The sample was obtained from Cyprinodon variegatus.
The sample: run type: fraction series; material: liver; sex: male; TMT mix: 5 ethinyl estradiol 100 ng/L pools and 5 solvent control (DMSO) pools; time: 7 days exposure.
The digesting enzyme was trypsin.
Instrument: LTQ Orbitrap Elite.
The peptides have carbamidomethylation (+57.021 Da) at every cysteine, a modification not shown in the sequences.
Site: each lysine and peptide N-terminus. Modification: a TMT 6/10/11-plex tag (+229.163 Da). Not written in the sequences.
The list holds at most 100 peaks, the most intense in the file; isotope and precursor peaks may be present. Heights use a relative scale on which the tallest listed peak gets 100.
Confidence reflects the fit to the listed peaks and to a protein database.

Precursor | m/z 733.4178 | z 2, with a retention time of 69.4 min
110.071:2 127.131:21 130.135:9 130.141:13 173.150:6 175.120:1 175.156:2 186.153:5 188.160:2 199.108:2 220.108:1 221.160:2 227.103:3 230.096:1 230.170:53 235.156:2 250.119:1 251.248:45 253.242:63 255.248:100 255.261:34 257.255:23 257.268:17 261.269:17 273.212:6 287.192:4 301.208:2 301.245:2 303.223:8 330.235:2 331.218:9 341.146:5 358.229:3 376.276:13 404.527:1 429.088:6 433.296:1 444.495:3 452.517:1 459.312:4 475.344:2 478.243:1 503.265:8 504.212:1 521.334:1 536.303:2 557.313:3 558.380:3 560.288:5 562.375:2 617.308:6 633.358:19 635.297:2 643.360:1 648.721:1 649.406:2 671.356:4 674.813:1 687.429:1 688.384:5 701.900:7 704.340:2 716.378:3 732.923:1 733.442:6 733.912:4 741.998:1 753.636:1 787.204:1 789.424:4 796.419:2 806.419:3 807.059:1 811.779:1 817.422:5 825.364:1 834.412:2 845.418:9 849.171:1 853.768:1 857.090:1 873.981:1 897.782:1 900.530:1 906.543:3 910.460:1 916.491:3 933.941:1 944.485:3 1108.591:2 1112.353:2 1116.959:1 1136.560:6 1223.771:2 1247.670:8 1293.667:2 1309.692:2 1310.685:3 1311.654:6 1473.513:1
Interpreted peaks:
y1	376.28
y2	475.34
y3	562.38
y4	649.41
y7	906.54
y9	1108.59
b1	358.23
b3	560.29
b5	704.34
b6	817.42
a1	330.24
a6	789.42
tag ion	230.17
tag reporter	127.13
tag reporter	130.14
tag reporter	130.14
Candidates: {"QSDSGISSVK": "90%"}
PTMs: only the fixed ones | Elemental formula: C56[13C]8H110N14[15N]2O22 | Precursor error: +1.4 ppm | Share of listed intensity explained: 21% | Cleavages seen: 7 of 9 | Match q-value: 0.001 | Residues whose order the peaks leave open: S2-D3, S4-G5
Looks chimeric with: TPENYPCK (2+), giving y2 536.30, b3 557.31, y3 633.36, b4 671.36, y4 796.42, b5 834.41, y5 910.46, y7 1136.56